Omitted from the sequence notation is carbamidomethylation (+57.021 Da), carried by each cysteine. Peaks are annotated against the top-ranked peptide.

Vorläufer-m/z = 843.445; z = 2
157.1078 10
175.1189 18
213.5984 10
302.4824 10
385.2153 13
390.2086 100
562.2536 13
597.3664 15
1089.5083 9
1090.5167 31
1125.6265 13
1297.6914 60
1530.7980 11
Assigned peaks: 390.21 [y3], 175.12 [y1], 597.37 [b5], 385.22 [b3], 562.25 [y5], 157.11 [y1-18], 1089.51 [y10]
Rank 1: RVELVPITSEGDTNR (confidence 0.90)
Mods: none
Calculated mass: 1684.8744 Da
Intensity explained: 57%
Bonds covered: 5 of 14
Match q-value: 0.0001
Observed mass: 1684.875 Da
Order not shown by the fragments: R1-E3, L4-V5, P6-E10, G11-D12, T13-N14

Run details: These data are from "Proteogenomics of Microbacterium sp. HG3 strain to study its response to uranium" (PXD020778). Material from Microbacterium sp. was analysed. Sample details: strain: HG3. Proteolytic enzyme: trypsin. The peptides were measured on Q Exactive HF.